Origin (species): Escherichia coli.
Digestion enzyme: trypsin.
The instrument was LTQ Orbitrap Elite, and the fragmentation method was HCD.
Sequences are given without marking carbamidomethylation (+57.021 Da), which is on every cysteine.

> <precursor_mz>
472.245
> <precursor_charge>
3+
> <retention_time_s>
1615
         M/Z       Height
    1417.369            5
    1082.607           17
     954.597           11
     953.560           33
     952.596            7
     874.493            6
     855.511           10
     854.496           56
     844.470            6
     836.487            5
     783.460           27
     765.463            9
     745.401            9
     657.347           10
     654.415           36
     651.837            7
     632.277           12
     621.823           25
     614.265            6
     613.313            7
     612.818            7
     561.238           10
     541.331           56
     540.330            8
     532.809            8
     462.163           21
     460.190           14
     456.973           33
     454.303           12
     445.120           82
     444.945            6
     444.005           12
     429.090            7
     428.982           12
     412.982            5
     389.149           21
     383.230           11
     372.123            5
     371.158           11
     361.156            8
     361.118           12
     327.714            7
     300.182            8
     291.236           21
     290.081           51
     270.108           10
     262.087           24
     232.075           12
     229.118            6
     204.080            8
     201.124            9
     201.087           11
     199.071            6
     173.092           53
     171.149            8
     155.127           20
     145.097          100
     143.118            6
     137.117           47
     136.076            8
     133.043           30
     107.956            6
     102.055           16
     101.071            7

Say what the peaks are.
145.097 → a2
854.496 → y7
541.331 → y4
173.092 → b2
290.081 → internal-CE
137.117 → y1-H2O
654.415 → y5
953.560 → y8
133.043 → imm C(cam)
783.460 → y6
621.823 → y10^2+
262.087 → internal-CE-CO
389.149 → internal-CEV
291.236 → y2
462.163 → b4
155.127 → y1
1082.607 → y9
102.055 → imm E
460.190 → internal-ACEV
454.303 → y3
361.118 → internal-ACE
232.075 → internal-AC
632.277 → b6
201.087 → internal-AE
383.230 → y6-H2O^2+
561.238 → b5
657.347 → y11^2+
201.124 → internal-IS
136.076 → imm Y
300.182 → internal-YK(+8)
204.080 → internal-AC-CO
613.313 → y10-NH3^2+
327.714 → y5^2+
612.818 → y10-H2O^2+
229.118 → internal-EV
614.265 → b6-H2O
836.487 → y7-H2O

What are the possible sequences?
TACEVAEISYK(+8)K(+8) [99%]

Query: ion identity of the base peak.
The signal at m/z 145.097 corresponds to a2, namely the first 2 residues (TA), charge 1+, minus CO.

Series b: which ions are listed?
b2, b4, b5 and b6.